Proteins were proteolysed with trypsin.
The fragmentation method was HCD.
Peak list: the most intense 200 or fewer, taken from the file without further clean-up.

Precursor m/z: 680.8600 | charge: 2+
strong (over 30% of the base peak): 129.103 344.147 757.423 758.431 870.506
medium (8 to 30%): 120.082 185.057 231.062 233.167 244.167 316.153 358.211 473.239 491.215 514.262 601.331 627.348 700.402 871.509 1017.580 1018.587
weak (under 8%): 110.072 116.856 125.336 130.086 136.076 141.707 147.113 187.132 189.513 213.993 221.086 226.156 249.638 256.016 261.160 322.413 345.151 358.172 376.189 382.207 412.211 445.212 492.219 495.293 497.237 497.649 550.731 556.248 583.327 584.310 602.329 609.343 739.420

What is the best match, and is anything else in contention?
- DDLFLGVKDNPK (high, 99%)

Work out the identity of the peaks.
y1 (147.11), y2 (244.17), y3 (358.21), y4 (473.24), y5 (601.33), y6 (700.40), y7 (757.42), y8 (870.51), y9 (1017.58), b2 (231.06), b3 (344.15), b4 (491.22), y1-H2O (129.10), y1-NH3 (130.09), y2-H2O (226.16), y5-H2O (583.33), y5-NH3 (584.31), y7-H2O (739.42), a3 (316.15), int(LF-CO) (233.17), int(LF) (261.16), int(KDN) (358.17), int(DLF) (376.19), Imm-F (120.08), b3 isotope (345.15), b4 isotope (492.22), y5 isotope (602.33), y7 isotope (758.43), y8 isotope (871.51), y9 isotope (1018.59)

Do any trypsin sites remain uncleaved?
1, namely after K8.